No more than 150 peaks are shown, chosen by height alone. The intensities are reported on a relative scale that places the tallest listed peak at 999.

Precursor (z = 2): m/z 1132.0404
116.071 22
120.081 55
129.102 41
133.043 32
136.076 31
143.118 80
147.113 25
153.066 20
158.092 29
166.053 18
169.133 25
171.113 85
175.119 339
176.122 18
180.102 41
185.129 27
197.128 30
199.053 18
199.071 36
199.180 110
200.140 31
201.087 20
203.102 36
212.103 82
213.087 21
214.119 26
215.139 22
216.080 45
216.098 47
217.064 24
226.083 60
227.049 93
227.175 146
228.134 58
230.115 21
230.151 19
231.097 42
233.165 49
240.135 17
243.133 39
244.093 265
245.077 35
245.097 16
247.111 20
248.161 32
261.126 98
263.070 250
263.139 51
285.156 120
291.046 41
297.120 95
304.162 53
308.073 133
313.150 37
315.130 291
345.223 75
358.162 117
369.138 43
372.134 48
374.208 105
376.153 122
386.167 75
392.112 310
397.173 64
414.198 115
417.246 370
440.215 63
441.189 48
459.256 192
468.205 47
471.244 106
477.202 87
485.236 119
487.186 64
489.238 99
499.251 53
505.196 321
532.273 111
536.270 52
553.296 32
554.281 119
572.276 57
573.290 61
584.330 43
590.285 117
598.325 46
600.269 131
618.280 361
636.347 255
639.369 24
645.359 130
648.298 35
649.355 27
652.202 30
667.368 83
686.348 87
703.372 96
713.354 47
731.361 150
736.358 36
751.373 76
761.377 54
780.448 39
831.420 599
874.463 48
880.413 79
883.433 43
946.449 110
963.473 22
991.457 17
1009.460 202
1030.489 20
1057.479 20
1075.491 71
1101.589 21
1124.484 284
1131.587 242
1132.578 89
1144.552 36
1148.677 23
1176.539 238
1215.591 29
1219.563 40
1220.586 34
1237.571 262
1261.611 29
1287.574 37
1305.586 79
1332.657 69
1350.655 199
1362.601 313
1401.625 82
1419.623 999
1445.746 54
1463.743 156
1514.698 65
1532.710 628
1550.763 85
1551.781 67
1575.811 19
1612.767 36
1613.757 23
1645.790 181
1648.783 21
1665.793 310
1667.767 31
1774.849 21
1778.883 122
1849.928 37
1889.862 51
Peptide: LLM(ox)DEILGGETEDGELDLER (confident, 99%)
Chemical formula: C94H155N23O39S
Theoretical neutral mass: 2262.0573 Da
Error: +3.9 ppm
Bond coverage: 17 of 19
Residues the ladder does not order: G14-E15
Peak identities:
y1	175.119
y2	304.162
y3	417.246
y4	532.273
y5	645.359
y7	831.420
y8	946.449
y9	1075.491
y10	1176.539
y11	1305.586
y12	1362.601
y13	1419.623
y14	1532.710
y15	1645.790
y16	1774.849
y17	1889.862
b2	227.175
b3	374.208
b4	489.238
b5	618.280
b6	731.361
y1-NH3	158.092
y9-H2O	1057.479
y11-H2O	1287.574
y13-H2O	1401.625
y14-H2O	1514.698
b5-CH4SO	554.281
b5-H2O	600.269
b6-CH4SO	667.368
b6-H2O	713.354
b7-CH4SO	780.448
a2	199.180
a5	590.285
a6	703.372
LG-CO internal	143.118
LG internal	171.113
ET-CO internal	203.102
ET-H2O internal	213.087
EI-CO internal	215.139
GGE-H2O internal	226.083
LGG internal	228.134
ET internal	231.097
EI internal	243.133
GGE internal	244.093
DE internal	245.077
LM(ox) internal	261.126
M(ox)D internal	263.070
DEI internal	358.162
LM(ox)D internal	376.153
M(ox)DE internal	392.112
DEIL internal	471.244
LM(ox)DE internal	505.196
y1 iso1	176.122
GGE internal iso1	245.097

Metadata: Species listed for the study: Spodoptera frugiperda and Trichoplusia ni. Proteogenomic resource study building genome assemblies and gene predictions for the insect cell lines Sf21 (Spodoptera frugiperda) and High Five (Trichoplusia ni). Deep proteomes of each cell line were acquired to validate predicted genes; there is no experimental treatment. The proteins underwent trypsin digestion. Fragments with a clear isotope pattern were recalculated as singly charged ions.